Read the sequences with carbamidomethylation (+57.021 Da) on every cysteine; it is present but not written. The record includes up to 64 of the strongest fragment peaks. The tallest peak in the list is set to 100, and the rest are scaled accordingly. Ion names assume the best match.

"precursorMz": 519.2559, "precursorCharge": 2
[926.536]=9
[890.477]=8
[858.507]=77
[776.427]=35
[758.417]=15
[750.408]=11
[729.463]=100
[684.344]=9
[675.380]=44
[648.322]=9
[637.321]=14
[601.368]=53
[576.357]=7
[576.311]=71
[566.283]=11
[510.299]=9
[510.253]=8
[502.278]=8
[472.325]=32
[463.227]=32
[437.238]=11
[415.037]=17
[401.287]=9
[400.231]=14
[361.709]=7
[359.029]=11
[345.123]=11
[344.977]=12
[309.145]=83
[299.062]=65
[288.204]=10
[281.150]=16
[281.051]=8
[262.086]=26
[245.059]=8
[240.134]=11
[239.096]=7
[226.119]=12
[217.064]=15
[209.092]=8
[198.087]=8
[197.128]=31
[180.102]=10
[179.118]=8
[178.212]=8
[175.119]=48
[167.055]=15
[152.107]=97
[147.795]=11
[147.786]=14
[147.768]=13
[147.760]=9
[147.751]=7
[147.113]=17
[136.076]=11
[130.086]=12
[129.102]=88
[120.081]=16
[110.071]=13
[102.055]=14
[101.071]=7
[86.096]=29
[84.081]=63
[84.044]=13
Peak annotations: 175.119 (y1); 463.227 (y4); 576.311 (y5); 675.380 (y6); 776.427 (y7); 890.477 (y8); 262.086 (b2); 758.417 (y7-H2O); 198.087 (b2-CH4SO); 245.059 (b2-NH3); 345.123 (b3-H2O); 510.253 (p-H2O^2); 86.096 (immonium L/I)
Hits:
  M(+15.99)NTVISNSR	secure, 99%
Elemental formula: C40H72N14O16S
Theoretical neutral mass: 1036.4971 Da
Error: +0.1 ppm
Matched intensity: 23%
Precursor neutral mass: 1036.497 Da

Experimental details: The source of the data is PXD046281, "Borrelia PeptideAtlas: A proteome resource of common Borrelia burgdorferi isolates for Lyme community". The sample was taken from Borreliella burgdorferi. Sample details: run type: fraction series; strain: B31-5A4; extract: total proteome, high pH reversed-phase fractionation; fraction: fraction 14.